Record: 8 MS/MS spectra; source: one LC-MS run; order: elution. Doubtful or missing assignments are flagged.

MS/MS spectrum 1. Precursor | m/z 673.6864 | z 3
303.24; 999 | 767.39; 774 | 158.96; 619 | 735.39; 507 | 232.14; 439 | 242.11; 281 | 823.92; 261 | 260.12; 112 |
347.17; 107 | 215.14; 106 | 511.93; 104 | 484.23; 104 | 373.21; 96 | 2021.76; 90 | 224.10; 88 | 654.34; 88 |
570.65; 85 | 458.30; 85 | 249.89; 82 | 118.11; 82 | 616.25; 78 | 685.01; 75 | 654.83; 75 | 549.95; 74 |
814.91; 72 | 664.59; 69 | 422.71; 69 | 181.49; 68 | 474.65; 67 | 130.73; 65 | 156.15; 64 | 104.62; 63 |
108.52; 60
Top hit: ASTILPQM[+15.9949]VGHTIAVHN[+0.9840]GR - highly likely, 90%
Interpreted peaks: [(215.14, "int(TI)"), (232.14, "y2+"), (242.11, "b3-H2O+"), (260.12, "b3+"), (347.17, "y3+"), (373.21, "b4+"), (484.23, "y4+"), (654.34, "y6+"), (654.83, "y12++"), (735.39, "y14-CH4SO++"), (767.39, "y14++"), (823.92, "y15++")]

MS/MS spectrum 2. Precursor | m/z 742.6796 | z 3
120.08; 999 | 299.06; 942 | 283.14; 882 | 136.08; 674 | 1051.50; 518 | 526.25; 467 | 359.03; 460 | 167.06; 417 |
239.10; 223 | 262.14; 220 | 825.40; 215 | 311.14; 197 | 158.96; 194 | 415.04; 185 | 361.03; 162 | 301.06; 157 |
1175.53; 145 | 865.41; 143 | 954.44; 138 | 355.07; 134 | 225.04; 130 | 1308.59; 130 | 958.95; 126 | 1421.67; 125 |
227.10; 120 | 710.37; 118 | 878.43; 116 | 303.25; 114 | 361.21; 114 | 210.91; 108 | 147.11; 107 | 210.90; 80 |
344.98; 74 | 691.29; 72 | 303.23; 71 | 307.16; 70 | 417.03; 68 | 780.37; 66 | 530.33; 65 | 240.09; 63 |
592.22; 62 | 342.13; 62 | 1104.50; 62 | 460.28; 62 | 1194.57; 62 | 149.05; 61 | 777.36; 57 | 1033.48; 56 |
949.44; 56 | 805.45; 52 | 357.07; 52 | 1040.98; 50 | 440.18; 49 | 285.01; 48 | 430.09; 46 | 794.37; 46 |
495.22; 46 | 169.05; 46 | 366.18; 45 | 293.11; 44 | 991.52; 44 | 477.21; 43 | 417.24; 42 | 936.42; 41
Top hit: FYEIN[+0.9840]HLDAAPEDSYVVDK - highly likely, 85%
Interpreted peaks: [(120.08, "immonium F"), (136.08, "immonium Y"), (147.11, "y1+"), (227.10, "int(PE)"), (262.14, "y2+"), (283.14, "a2+"), (293.11, "int(YE)"), (311.14, "b2+"), (342.13, "int(PED)"), (361.21, "y3+"), (366.18, "int(IN[+0.9840]H)"), (440.18, "b3+"), (460.28, "y4+"), (495.22, "int(EIN[+0.9840]H)"), (526.25, "y9++"), (592.22, "int(PEDSY)"), (691.29, "int(PEDSYV)"), (710.37, "y6+"), (825.40, "y7+"), (949.44, "y17-H2O++"), (954.44, "y8+"), (1051.50, "y9+"), (1104.50, "b9+"), (1175.53, "b10+"), (1308.59, "y12+"), (1421.67, "y13+")]

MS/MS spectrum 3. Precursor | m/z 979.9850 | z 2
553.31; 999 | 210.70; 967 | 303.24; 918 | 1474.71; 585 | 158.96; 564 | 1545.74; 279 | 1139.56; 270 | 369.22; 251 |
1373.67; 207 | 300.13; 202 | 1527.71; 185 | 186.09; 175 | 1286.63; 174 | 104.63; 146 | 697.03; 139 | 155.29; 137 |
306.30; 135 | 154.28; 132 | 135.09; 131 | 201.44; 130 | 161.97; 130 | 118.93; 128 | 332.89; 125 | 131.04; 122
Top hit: ANNLATSFTEDLQPSPPR with an M+1 precursor - almost certain, 99%
Interpreted peaks: [(186.09, "b2+"), (300.13, "b3+"), (369.22, "y3+"), (553.31, "y5+"), (1139.56, "y10+"), (1286.63, "y11+"), (1373.67, "y12+"), (1474.71, "y13+"), (1545.74, "y14+")]

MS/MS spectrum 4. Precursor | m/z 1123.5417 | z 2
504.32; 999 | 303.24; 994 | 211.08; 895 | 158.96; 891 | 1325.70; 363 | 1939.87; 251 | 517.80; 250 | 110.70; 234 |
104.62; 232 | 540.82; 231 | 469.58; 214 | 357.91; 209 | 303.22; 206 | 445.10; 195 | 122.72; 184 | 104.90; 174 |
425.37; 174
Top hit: TGAM[+15.9949]NSGDGIAQEWIGHPIFK with an M+1 precursor - about even, 60%
Interpreted peaks: [(504.32, "y4+"), (1325.70, "y11+")]

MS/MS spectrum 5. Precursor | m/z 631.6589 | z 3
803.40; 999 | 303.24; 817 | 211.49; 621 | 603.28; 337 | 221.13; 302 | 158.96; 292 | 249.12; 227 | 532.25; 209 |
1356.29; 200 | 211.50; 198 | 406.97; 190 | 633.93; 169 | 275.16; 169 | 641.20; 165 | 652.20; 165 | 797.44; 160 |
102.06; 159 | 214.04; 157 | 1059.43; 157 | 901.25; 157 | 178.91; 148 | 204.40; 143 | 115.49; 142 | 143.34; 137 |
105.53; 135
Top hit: TFLVDQAEAISLANENR with an M+2 precursor - highly likely, 90%
Interpreted peaks: [(102.06, "immonium E"), (221.13, "a2+"), (249.12, "b2+"), (532.25, "y4+"), (603.28, "y5+"), (803.40, "y7+")]

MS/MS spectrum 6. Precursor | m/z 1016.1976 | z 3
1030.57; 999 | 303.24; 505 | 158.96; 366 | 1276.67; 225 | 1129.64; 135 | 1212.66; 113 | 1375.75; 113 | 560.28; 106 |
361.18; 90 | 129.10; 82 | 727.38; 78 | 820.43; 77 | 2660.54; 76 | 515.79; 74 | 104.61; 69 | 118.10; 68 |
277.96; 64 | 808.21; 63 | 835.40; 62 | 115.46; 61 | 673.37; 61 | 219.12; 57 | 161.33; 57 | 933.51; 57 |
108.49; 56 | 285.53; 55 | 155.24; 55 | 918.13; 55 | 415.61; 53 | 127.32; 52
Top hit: GDTATGGTKPAILETGAQVM[+15.9949]VPLFIAQGER with an M+2 precursor - highly likely, 90%
Interpreted peaks: [(361.18, "y3+"), (515.79, "y9++"), (560.28, "y5+"), (673.37, "y6+"), (820.43, "y7+"), (933.51, "y8+"), (1030.57, "y9+"), (1129.64, "y10+"), (1276.67, "y11+"), (1375.75, "y12+")]

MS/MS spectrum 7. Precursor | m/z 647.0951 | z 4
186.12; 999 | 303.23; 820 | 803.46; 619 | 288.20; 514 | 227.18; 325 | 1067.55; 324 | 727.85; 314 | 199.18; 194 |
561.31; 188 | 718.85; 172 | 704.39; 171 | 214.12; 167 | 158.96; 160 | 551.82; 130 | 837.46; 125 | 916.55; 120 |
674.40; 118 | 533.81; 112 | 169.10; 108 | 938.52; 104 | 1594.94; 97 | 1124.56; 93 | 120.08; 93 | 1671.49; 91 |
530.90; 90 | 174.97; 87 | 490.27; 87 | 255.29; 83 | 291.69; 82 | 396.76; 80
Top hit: NVPSGVAHIQSTFNNTIVTISDIR with an M+2 precursor - highly likely, 90%
Interpreted peaks: [(120.08, "immonium F"), (186.12, "a2+"), (214.12, "b2+"), (288.20, "y2+"), (704.39, "y6+"), (803.46, "y7+"), (916.55, "y8+")]

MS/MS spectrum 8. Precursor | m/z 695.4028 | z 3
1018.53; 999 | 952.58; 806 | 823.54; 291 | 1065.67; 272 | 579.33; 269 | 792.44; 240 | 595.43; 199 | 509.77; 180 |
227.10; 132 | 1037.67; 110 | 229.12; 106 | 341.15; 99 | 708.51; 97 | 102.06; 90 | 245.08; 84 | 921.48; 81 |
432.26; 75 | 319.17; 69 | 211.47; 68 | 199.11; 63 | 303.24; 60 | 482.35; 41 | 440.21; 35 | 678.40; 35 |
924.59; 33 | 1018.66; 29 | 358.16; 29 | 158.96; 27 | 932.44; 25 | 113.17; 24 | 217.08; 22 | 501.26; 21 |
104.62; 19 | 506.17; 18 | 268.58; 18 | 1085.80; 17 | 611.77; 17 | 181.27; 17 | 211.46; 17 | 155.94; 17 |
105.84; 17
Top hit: RVLLILDEIPENVFLSGR with an M+1 precursor - almost certain, 99%
Interpreted peaks: [(102.06, "immonium E"), (199.11, "int(PE-CO)"), (217.08, "int(DE-CO)"), (227.10, "int(PE)"), (229.12, "int(LD)"), (245.08, "int(DE)"), (319.17, "y3+"), (341.15, "int(PEN)"), (358.16, "int(LDE)"), (432.26, "y4+"), (440.21, "int(PENV)"), (482.35, "b4+"), (501.26, "y9-NH3++"), (509.77, "y9++"), (579.33, "y5+"), (595.43, "b5+"), (678.40, "y6+"), (708.51, "b6+"), (792.44, "y7+"), (823.54, "b7+"), (921.48, "y8+"), (924.59, "a8+"), (952.58, "b8+"), (1018.53, "y9+"), (1037.67, "a9+"), (1065.67, "b9+")]

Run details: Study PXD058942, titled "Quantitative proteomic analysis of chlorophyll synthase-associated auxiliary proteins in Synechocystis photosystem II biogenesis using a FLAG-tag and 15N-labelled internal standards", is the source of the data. Species of origin: Synechocystis sp. PCC 6803. The study examines how chlorophyll synthase (ChlG) associates with Ycf39 and the high-light-inducible proteins HliC and HliD during photosystem II biogenesis in Synechocystis. FLAG-tagged ChlG complexes were pulled down from thylakoid membranes and quantified by mass spectrometry against 15N-labelled artificial protein standards. The deposited runs are two replicate pulldowns from the HliC knock-out strain after a shift to high light. Thylakoid membranes solubilized with dodecyl-maltoside and glycol-diosgenin; anti-FLAG immunoaffinity purification of FLAG-ChlG; eluate spiked with 15N-labelled concatenated peptide standard; Lys-C/trypsin digestion; LC-MS/MS on Q Exactive HF. Recorded for this sample: strain: FLAG-ChlG/ΔchlG/ΔhliC; genotype: FLAG-tagged ChlG, chlG deletion, hliC knockout; material: thylakoid membranes; treatment: high light (300 µmol photons m-2 s-1); time: 2 h high light; medium: BG11; extract: anti-FLAG pulldown of FLAG-ChlG complexes. The digestion used trypsin. MS instrument: Q Exactive HF.